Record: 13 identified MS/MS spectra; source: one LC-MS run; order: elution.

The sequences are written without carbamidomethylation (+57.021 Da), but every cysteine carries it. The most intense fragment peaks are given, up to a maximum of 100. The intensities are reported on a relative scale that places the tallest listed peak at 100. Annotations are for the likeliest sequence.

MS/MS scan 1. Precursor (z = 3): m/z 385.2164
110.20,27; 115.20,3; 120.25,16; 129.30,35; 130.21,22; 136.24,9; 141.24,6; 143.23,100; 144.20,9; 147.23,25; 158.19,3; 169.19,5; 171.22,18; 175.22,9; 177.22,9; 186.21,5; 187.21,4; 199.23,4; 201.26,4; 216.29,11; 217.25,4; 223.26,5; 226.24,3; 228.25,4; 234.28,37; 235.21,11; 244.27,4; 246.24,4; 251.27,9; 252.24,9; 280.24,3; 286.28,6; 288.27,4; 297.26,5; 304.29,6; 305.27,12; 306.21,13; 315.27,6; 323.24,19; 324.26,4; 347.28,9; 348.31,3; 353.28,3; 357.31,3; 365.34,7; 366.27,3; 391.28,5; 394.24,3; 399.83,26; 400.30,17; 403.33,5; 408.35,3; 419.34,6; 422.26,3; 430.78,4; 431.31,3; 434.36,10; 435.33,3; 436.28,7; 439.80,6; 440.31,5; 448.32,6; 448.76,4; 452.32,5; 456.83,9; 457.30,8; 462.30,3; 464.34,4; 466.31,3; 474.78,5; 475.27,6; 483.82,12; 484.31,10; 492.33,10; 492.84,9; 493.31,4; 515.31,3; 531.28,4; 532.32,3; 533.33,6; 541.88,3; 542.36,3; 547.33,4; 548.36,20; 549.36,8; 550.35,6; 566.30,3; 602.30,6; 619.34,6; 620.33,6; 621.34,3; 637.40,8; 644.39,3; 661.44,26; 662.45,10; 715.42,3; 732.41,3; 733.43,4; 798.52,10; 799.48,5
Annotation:
110.20: immonium H
129.30: y1-H2O
143.23: a2
147.23: y1
171.22: b2
234.28: y2
347.28: y3
399.83: y7++
434.36: y4
435.33: y4 M+1
456.83: y8++
492.33: y9++
548.36: y5
549.36: y5 M+1
661.44: y6
662.45: y6 M+1
798.52: y7
799.48: y7 M+1
Candidate: AVANHLNSLSK - 99%
Molecular formula: C49H84N16O16
Matched intensity: 44%
From protein: Aspartokinase (Nmar_1754, A9A2X3)
Residues: 20-30

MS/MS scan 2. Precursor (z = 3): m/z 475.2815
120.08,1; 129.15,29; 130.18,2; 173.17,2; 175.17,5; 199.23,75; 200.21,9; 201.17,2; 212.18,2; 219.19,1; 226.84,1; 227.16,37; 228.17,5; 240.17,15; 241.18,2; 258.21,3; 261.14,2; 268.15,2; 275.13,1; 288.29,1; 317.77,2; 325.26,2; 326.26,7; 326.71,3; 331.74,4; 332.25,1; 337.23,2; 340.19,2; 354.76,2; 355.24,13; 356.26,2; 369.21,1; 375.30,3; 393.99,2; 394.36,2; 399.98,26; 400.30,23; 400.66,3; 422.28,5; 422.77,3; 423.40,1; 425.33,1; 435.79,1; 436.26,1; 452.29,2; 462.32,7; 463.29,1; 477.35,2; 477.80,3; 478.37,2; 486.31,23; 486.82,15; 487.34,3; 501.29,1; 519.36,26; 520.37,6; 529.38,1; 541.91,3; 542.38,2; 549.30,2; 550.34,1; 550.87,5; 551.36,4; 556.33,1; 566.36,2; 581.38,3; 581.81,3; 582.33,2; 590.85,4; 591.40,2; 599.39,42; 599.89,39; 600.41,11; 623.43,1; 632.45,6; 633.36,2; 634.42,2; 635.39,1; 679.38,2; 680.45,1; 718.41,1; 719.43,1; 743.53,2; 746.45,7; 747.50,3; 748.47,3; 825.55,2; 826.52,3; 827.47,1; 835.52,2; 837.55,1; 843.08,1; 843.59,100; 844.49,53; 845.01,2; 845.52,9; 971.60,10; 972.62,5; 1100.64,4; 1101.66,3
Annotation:
175.17: y1
199.23: a2
227.16: b2
375.30: y3
399.98: y11+++
422.28: y8++
462.32: y4
463.29: y4 M+1
486.31: y9++
519.36: y5
520.37: y5 M+1
550.87: y10++
581.38: b5
599.39: y11++
632.45: y6
633.36: y6 M+1
746.45: y7
747.50: y7 M+1
826.52: y8-NH3
827.47: y8-NH3 M+1
843.59: y8
844.49: y8 M+1
971.60: y9
972.62: y9 M+1
1100.64: y10
1101.66: y10 M+1
Candidate: IIPEKPNIGSSIR - 99%
Molecular formula: C63H110N18O19
Matched intensity: 61%
From protein: Biofilm-associated protein (Nmar_1399, A9A3N3)
Residues: 175-187

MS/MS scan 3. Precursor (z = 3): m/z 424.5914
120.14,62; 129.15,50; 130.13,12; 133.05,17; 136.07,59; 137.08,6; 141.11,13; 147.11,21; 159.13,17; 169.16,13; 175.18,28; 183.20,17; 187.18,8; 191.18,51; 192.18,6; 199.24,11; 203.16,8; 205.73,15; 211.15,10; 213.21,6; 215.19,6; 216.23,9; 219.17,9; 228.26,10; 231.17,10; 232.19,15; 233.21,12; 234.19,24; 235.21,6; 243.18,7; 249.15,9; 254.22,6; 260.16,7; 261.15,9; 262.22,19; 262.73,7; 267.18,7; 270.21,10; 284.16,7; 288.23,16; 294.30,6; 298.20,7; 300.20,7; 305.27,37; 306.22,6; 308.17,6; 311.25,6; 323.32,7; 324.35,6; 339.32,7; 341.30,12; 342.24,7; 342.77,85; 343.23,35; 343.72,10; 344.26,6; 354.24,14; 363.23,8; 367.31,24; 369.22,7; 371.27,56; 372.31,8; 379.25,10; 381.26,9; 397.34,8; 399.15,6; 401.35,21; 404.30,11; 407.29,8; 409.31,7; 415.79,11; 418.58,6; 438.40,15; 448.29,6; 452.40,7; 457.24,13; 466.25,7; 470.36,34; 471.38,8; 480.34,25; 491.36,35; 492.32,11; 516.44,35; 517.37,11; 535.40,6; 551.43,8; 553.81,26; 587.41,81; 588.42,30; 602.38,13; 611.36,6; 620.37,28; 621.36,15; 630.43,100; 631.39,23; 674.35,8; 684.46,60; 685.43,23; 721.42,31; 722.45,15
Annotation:
129.15: y1-H2O
147.11: y1
211.15: b2-NH3
228.26: b2
234.19: y2
288.23: y3-NH3
305.27: y3
323.32: b3-H2O
341.30: b3
404.30: y4
438.40: b4
466.25: y9++
491.36: y5
492.32: y5 M+1
551.43: b5
620.37: y6
621.36: y6 M+1
721.42: y7
722.45: y7 M+1
Candidate: VKLPITESVASK - 90%
Molecular formula: C57H102N14O18
Matched intensity: 20%
From protein: Glutamine--scyllo-inositol transaminase (Nmar_0132, A9A1R1)
Residues: 324-335

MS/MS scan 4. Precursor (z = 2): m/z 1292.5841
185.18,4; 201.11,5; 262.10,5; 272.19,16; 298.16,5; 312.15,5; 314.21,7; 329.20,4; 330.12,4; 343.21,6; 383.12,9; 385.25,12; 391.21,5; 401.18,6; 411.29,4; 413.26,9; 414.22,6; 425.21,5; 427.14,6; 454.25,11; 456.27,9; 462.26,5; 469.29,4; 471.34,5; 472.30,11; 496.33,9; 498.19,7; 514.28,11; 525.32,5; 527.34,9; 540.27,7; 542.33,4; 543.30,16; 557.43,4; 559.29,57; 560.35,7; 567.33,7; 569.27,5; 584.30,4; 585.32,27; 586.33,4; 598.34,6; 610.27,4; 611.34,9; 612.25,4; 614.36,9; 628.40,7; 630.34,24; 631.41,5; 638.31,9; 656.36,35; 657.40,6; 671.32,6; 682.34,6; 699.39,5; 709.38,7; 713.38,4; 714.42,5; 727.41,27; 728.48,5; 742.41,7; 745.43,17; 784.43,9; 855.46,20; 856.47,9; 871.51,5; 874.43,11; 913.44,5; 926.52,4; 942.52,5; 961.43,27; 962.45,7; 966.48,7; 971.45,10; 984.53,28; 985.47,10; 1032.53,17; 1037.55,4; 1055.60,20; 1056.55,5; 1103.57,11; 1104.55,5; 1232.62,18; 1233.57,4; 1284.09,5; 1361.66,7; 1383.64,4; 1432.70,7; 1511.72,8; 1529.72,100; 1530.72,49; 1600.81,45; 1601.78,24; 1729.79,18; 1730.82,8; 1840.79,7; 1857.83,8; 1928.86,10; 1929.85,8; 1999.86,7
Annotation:
185.18: b2
262.10: y2
314.21: b3
385.25: b4
391.21: y3
462.26: y4
496.33: b5-H2O
514.28: b5
542.33: y5-NH3
557.43: a6
559.29: y5
560.35: y5 M+1
567.33: b6-H2O
585.32: b6
586.33: b6 M+1
628.40: a7
630.34: y6
631.41: y6 M+1
638.31: b7-H2O
656.36: b7
657.40: b7 M+1
699.39: a8
709.38: b8-H2O
727.41: b8
728.48: b8 M+1
745.43: y7
855.46: b9
856.47: b9 M+1
874.43: y8
961.43: y9
962.45: y9 M+1
966.48: b10-H2O
984.53: b10
985.47: b10 M+1
1032.53: y10
1037.55: b11-H2O
1055.60: b11
1056.55: b11 M+1
1103.57: y11
1104.55: y11 M+1
1232.62: y12
1233.57: y12 M+1
1361.66: y13
1432.70: y14
1511.72: y15-H2O
1529.72: y15
1530.72: y15 M+1
1600.81: y16
1601.78: y16 M+1
1729.79: y17
1730.82: y17 M+1
1840.79: y18-NH3
1857.83: y18
1928.86: y19
1929.85: y19 M+1
1999.86: y20
Candidate: LAEAEAAAQEAPAEEAASEDAPAEDK - 99%
Molecular formula: C106H166N28O47
Matched intensity: 74%
From protein: 30S ribosomal protein S24e (Nmar_0535, A9A218)
Residues: 106-131

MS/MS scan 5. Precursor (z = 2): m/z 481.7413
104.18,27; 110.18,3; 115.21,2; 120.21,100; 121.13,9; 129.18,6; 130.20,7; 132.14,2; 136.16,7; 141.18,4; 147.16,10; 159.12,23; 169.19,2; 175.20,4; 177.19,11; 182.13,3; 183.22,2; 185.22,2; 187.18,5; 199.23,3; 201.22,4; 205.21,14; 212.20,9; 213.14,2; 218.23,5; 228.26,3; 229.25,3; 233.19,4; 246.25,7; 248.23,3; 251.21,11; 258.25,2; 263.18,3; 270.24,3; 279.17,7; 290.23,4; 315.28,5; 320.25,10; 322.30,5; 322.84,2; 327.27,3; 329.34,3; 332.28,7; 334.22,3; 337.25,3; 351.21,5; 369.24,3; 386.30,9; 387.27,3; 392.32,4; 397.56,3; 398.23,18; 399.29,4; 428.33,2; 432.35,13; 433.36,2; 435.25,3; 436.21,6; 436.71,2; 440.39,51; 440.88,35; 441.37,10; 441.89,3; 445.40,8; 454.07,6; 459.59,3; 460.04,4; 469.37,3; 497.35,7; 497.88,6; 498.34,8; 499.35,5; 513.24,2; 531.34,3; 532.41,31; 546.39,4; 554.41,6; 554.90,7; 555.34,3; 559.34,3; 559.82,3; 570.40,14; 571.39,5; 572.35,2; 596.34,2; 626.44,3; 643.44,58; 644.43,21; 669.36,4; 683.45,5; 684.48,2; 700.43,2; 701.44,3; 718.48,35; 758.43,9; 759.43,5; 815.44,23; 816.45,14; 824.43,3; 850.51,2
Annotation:
129.18: y1-H2O
130.20: y1-NH3
147.16: y1
159.12: immonium W
177.19: a2
187.18: b2-H2O
205.21: b2
228.26: y2-H2O
229.25: y2-NH3
246.25: y2
320.25: b3
432.35: y3
433.36: y3 M+1
513.24: b5-H2O
531.34: b5
546.39: y4
626.44: y5-NH3
643.44: y5
644.43: y5 M+1
758.43: y6
759.43: y6 M+1
815.44: y7
816.45: b7
Candidate: FGDPNWVK - 99%
Molecular formula: C46H63N11O12
Matched intensity: 30%
From protein: 4Fe-4S ferredoxin iron-sulfur binding domain protein (Nmar_0443, A9A5E0)
Residues: 112-119

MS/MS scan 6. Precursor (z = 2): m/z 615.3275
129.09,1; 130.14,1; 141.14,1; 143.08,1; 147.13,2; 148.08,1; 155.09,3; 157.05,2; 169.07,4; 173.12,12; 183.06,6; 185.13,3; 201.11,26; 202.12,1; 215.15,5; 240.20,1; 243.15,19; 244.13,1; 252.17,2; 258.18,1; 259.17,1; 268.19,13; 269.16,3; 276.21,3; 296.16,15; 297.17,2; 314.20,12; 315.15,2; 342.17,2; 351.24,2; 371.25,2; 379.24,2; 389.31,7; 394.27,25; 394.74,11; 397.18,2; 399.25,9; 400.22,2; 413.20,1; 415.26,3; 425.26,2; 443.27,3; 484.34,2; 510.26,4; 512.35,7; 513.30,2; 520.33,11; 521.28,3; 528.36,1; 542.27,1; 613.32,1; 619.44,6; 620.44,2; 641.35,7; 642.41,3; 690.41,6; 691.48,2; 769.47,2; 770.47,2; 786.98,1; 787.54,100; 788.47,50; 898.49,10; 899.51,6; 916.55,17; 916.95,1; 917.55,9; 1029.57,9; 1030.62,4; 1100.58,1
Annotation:
147.13: y1
173.12: a2
183.06: b2-H2O
201.11: b2
276.21: y2
296.16: b3-H2O
314.20: b3
371.25: y3-H2O
389.31: y3
394.27: y7++
415.26: a4
443.27: b4
512.35: a5
520.33: y4
521.28: y4 M+1
619.44: y5
620.44: y5 M+1
690.41: y6
691.48: y6 M+1
787.54: y7
788.47: y7 M+1
898.49: y8-H2O
916.55: y8
1029.57: y9
1030.62: y9 M+1
Candidate: EALEPAVMLEK - 99%
Molecular formula: C54H92N12O18S
Matched intensity: 70%
From protein: Exosome complex component Rrp41 (rrp41, A9A5C9)
Residues: 107-117

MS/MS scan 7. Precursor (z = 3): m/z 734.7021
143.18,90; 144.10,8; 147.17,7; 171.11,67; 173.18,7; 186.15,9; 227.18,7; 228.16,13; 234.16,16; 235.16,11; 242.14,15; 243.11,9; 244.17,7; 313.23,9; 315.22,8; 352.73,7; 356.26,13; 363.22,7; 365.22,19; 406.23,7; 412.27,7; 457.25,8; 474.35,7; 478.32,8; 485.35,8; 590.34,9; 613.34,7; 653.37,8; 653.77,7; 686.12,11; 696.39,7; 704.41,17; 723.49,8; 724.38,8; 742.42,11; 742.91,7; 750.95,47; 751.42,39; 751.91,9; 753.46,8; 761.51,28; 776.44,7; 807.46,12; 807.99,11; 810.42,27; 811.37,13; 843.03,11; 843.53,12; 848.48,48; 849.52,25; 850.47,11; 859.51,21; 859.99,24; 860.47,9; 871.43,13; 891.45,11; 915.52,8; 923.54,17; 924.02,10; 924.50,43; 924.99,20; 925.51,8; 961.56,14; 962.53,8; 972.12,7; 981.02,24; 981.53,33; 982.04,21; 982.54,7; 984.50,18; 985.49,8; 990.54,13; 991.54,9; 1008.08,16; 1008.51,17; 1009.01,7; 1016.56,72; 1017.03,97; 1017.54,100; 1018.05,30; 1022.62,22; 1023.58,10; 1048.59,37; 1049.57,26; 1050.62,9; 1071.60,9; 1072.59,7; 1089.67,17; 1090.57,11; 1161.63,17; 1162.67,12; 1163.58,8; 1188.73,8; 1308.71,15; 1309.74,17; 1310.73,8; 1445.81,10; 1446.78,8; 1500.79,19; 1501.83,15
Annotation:
143.18: a2
147.17: y1
171.11: b2
234.16: y2
242.14: b3
352.73: y6++
356.26: b4
365.22: y3
457.25: a5
478.32: y4
485.35: b5
590.34: y5-NH3
704.41: y6
723.49: y13++
761.51: y7
848.48: y8
849.52: y8 M+1
859.51: y16++
924.02: y17++
961.56: y9
962.53: y9 M+1
972.12: y18-H2O++
981.02: y18++
1016.56: y19++
1048.59: y10
1049.57: y10 M+1
1161.63: y11
1162.67: y11 M+1
1308.71: y12
1445.81: y13
1446.78: y13 M+1
Candidate: AVANESNAHFISISGPEIMSK - 99%
Molecular formula: C95H152N26O32S
Matched intensity: 38%
From protein: AAA family ATPase, CDC48 subfamily (Nmar_0101, A9A140)
Residues: 230-250

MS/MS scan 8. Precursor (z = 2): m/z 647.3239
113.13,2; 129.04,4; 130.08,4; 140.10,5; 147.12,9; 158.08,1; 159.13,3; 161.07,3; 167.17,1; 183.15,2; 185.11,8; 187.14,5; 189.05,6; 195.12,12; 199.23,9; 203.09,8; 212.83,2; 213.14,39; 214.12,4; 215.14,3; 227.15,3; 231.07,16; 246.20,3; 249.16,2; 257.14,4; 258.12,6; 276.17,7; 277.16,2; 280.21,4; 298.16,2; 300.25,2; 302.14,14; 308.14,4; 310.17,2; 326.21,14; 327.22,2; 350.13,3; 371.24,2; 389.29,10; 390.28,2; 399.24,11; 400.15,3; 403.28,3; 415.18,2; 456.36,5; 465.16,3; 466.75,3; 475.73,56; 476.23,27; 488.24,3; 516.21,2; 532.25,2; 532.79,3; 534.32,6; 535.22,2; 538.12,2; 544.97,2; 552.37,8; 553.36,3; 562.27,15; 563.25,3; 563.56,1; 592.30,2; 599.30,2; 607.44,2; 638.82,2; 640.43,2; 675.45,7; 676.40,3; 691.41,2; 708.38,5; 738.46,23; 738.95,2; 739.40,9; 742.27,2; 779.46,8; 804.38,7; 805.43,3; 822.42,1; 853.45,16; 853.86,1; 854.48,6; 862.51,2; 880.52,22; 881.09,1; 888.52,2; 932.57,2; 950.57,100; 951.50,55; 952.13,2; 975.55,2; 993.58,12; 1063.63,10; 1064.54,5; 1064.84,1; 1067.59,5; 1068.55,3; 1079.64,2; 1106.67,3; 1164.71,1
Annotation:
147.12: y1
159.13: immonium W
203.09: a2
213.14: b2-H2O
231.07: b2
258.12: y2-H2O
276.17: y2
326.21: b3-H2O
389.29: y3
390.28: y3 M+1
475.73: y7++
534.32: y4-H2O
552.37: y4
553.36: y4 M+1
738.46: y5
853.45: y6
932.57: y7-H2O
950.57: y7
951.50: y7 M+1
1063.63: y8
1064.54: y8 M+1
Candidate: ETLPDWYIEK - 99%
Molecular formula: C61H88N12O19
Matched intensity: 54%
From protein: protein-synthesizing GTPase (Nmar_0072, A9A111)
Residues: 5-14

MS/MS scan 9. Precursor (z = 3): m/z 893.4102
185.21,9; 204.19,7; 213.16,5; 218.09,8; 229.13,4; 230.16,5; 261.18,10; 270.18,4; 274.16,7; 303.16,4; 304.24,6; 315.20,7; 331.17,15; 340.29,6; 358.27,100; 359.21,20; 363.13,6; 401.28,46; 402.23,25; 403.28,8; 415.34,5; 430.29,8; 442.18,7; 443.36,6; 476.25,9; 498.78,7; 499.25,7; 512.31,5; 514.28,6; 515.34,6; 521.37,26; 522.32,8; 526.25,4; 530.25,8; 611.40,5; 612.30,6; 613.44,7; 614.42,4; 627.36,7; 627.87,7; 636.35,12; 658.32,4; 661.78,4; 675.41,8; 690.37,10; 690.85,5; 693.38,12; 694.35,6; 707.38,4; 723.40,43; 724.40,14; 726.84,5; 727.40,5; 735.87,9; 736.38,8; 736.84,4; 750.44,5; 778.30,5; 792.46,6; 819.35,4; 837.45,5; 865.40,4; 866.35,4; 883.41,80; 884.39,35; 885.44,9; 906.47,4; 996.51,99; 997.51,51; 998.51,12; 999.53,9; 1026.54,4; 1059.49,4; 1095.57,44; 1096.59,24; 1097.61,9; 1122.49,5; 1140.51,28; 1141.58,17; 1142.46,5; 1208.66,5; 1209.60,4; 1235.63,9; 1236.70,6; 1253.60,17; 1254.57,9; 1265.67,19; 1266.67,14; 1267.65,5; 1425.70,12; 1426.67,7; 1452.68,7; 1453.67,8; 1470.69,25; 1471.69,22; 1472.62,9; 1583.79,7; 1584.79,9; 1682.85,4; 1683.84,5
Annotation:
204.19: y2
261.18: y3
315.20: b4
340.29: y4-H2O
358.27: y4
359.21: y4 M+1
498.78: y9++
512.31: b6-H2O
521.37: y5
522.32: y5 M+1
530.25: b6
627.36: b13++
636.35: y6
675.41: b7-H2O
693.38: b7
694.35: b7 M+1
707.38: b14++
723.40: y7
724.40: y7 M+1
726.84: b15-H2O++
735.87: b15++
750.44: b8
792.46: b16++
837.45: b9
865.40: y8-H2O
883.41: y8
884.39: y8 M+1
906.47: b10-H2O
996.51: y9
997.51: y9 M+1
1095.57: y10
1096.59: y10 M+1
1122.49: b12-H2O
1140.51: b12
1141.58: b12 M+1
1208.66: y11
1235.63: b13-H2O
1236.70: b13-H2O M+1
1253.60: b13
1254.57: b13 M+1
1265.67: y12
1425.70: y13
1426.67: y13 M+1
1452.68: b15-H2O
1453.67: b15-NH3
1470.69: b15
1471.69: b15 M+1
1583.79: b16
1682.85: b17
Candidate: GVGTSQYGSSTDICGLVLCSDYPGGK - 99%
Molecular formula: C112H176N30O42S2
Matched intensity: 70%
From protein: Blue (Type 1) copper domain protein (Nmar_0815, A9A5K0)
Residues: 34-59

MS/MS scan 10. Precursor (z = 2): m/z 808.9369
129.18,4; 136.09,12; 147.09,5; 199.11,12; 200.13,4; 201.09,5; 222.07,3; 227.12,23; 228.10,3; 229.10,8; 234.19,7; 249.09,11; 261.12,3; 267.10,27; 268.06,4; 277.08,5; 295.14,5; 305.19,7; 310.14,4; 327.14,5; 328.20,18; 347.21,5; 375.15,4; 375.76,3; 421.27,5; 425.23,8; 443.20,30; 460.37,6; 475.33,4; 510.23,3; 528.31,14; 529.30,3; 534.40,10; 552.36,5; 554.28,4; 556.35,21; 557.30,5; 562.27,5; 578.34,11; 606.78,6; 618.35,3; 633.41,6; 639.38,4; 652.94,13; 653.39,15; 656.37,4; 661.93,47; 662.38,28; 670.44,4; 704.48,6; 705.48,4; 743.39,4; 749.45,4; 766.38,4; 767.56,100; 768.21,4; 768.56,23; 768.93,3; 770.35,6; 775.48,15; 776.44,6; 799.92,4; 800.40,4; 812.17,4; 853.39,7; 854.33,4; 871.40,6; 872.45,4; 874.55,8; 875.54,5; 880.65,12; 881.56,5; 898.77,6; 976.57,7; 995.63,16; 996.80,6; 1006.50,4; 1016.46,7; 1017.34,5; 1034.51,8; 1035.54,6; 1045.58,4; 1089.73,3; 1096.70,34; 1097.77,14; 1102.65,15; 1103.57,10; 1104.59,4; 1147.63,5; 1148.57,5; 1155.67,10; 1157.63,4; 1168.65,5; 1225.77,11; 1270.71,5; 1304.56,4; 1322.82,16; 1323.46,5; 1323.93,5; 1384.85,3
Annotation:
129.18: y1-H2O
136.09: immonium Y
147.09: y1
234.19: y2
267.10: a2
277.08: b2-H2O
295.14: b2
347.21: y3
460.37: y4
556.35: y5-NH3
557.30: y5-NH3 M+1
652.94: y12-H2O++
661.93: y12++
670.44: y6
749.45: y7-H2O
767.56: y7
880.65: y8
881.56: y8 M+1
995.63: y9
996.80: y9 M+1
1096.70: y10
1097.77: y10 M+1
1157.63: b10
1225.77: y11
1270.71: b11
1322.82: y12
Candidate: MYPETDIPPIIISK - 99%
Molecular formula: C75H121N15O22S
Matched intensity: 43%
From protein: Glutamyl-tRNA(Gln) amidotransferase subunit E (gatE, A9A138)
Residues: 430-443

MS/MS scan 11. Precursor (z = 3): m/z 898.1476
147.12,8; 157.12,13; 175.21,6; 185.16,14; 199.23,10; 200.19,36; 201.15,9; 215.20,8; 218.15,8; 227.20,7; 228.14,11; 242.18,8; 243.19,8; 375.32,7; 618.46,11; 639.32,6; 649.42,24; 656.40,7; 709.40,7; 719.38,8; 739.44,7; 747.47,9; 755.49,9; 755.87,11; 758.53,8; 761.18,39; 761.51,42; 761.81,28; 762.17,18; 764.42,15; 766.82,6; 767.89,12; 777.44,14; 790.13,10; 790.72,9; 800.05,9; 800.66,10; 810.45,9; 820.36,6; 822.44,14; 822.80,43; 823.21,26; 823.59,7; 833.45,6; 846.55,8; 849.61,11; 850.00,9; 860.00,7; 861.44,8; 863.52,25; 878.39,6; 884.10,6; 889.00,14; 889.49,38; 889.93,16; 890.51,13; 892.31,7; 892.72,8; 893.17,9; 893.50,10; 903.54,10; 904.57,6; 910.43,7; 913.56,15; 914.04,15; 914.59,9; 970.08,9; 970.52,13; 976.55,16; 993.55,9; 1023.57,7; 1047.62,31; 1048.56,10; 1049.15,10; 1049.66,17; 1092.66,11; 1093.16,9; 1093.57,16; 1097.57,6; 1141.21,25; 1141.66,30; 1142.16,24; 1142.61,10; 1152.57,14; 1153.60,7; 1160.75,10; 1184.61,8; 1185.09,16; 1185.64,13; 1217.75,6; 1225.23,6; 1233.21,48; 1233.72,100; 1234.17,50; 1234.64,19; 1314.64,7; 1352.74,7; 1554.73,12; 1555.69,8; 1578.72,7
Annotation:
157.12: y1-H2O
175.21: y1
200.19: a2
228.14: b2
761.51: y20+++
800.05: y13++
822.80: y22+++
849.61: y14++
892.31: parent-H2O+++
913.56: y15++
970.52: y16++
1049.15: y18++
1092.66: y19++
1141.21: y20++
1185.09: y21++
1233.21: y22++
Candidate: NIPSPSGTIQVEICPIRPLNYPAR - 90%
Molecular formula: C119H194N34O35S
Matched intensity: 22%
From protein: DUF432 domain-containing protein (Nmar_0972, A9A3D6)
Residues: 63-86

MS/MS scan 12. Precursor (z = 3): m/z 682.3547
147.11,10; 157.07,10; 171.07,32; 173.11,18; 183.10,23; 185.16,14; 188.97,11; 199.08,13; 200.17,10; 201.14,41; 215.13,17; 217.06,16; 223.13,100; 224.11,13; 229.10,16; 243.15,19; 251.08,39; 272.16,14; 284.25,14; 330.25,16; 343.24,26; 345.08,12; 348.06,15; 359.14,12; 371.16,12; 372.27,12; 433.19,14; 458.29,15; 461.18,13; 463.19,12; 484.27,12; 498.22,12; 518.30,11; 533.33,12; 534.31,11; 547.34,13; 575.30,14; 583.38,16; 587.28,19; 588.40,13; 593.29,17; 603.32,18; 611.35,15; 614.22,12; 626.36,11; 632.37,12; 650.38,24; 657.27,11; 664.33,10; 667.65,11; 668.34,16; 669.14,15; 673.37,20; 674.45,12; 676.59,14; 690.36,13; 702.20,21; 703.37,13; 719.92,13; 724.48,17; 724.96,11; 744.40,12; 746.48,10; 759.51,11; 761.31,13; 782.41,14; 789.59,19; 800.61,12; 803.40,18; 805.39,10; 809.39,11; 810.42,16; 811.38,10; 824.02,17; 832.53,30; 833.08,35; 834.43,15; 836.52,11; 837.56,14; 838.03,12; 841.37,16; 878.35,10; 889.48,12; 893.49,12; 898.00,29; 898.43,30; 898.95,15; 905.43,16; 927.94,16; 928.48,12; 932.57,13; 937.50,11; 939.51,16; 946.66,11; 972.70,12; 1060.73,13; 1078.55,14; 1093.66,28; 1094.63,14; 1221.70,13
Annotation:
147.11: y1
223.13: a2
251.08: b2
547.34: y10++
611.35: y11++
673.37: y6
674.45: y6 M+1
676.59: parent-H2O+++
724.48: y13++
810.42: y7
811.38: y7 M+1
832.53: y15++
836.52: b15++
893.49: b16++
898.00: y16++
1093.66: y10
1094.63: y10 M+1
1221.70: y11
Candidate: SYMTDLLQGLIHNGQNIK - 99%
Molecular formula: C89H145N25O28S
Matched intensity: 25%
From protein: MobA-like NTP transferase domain-containing protein (Nmar_0662, A9A3C9)
Residues: 209-226

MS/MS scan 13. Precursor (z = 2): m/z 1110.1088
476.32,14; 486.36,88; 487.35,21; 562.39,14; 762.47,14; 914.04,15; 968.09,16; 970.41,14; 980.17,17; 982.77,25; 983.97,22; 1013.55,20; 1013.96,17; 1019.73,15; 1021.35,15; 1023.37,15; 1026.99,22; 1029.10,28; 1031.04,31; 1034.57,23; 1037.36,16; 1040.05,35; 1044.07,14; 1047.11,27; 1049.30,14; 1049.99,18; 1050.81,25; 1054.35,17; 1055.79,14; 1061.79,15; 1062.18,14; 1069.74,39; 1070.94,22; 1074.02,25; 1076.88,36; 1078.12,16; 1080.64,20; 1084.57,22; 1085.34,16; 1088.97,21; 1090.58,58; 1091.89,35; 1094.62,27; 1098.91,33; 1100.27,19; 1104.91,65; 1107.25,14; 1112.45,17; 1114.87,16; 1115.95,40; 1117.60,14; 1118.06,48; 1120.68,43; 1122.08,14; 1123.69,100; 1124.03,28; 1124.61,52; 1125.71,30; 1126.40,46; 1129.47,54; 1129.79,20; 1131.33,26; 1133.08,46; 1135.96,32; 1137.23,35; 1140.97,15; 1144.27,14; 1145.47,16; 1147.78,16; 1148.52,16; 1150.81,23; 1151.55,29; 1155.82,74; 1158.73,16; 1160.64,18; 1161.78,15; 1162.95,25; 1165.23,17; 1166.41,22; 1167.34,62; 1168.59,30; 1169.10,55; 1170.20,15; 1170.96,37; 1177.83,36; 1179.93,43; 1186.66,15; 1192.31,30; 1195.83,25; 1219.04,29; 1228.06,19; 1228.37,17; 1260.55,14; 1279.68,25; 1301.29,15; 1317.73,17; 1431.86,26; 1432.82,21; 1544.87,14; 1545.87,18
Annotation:
486.36: y4
487.35: y4 M+1
562.39: b5
762.47: y6
1090.58: y9
1112.45: b10-NH3
1129.47: b10
1186.66: y10-NH3
1317.73: y11
1431.86: y12
1432.82: y12 M+1
1544.87: y13
Candidate: AIDDFIINNLSQIYIPITR - 90%
Molecular formula: C102H163N25O30
Matched intensity: 13%
From protein: Isoleucine--tRNA ligase (Nmar_1120, A9A4N8)
Residues: 718-736

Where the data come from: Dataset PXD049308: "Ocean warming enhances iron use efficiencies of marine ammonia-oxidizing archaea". The sample analysed here came from Nitrosopumilus maritimus SCM1. Protein cleavage by trypsin. Instrument | Orbitrap Fusion. MS2 resolution: low (0.5 m/z tolerance).